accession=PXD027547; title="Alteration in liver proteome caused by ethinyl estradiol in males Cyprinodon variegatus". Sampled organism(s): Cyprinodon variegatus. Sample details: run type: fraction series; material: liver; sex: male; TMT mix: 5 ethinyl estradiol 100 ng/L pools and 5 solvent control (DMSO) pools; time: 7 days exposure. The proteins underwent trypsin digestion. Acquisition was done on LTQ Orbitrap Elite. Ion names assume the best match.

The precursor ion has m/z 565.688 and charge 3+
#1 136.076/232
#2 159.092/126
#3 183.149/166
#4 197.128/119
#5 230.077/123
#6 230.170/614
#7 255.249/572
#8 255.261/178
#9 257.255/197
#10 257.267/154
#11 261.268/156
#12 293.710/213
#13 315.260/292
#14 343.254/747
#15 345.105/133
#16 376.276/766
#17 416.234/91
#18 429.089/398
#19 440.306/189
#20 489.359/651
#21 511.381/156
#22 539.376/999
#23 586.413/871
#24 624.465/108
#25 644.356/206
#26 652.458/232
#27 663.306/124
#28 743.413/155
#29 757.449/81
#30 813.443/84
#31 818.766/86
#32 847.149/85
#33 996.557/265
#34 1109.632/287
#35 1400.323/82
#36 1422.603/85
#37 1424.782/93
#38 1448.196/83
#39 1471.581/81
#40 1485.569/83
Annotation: [(376.28, "y1"), (489.36, "y2"), (586.41, "y3"), (293.71, "y3^2+"), (343.25, "b1"), (440.31, "b2"), (539.38, "b3"), (652.46, "b4"), (996.56, "b7"), (1109.63, "b8"), (315.26, "a1"), (511.38, "a3"), (624.47, "a4"), (197.13, "int PV"), (230.08, "int ND"), (345.11, "int NDD"), (230.17, "whole tag")]
Sequence: [TMT6plex]-IPVINDDLPLK[TMT6plex]
Reliability: 0.99
Competing matches: none in contention
Elemental formula: C73[13C]8H137N15[15N]2O21; Calculated mass: 1694.0384 Da; Share of listed intensity explained: 65%; Backbone bonds with an ion: 8 of 10; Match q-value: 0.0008; Observed mass: 1694.042 Da; Stretches of unproven order: N5-D7